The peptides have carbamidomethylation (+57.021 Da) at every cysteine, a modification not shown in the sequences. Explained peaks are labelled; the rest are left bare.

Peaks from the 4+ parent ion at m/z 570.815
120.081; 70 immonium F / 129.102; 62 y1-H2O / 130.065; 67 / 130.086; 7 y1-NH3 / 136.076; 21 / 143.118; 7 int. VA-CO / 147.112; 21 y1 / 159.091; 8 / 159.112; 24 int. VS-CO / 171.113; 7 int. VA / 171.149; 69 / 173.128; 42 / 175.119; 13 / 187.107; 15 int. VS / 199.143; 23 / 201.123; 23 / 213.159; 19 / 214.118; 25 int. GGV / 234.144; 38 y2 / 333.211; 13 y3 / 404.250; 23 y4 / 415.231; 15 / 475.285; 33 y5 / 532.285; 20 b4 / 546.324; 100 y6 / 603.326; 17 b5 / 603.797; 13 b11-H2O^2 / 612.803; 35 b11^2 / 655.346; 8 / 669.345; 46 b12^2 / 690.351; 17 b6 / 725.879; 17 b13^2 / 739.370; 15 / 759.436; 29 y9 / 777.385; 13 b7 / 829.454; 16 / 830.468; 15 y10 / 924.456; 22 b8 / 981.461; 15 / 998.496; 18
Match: RLFDASSFGKDLLAGGVAAAVSK
Certainty: almost certain, 99%
Mods: none; Explained intensity: 65%; Cleavages seen: 15 of 22; Protein's organism: Homo sapiens; Residues the ladder does not order: R1-D4, G9-D11, G15-V17

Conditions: Biological source: Homo sapiens. Sample conditions: material: ejaculated spermatozoa. Enzyme: trypsin. The method of fragmentation was HCD.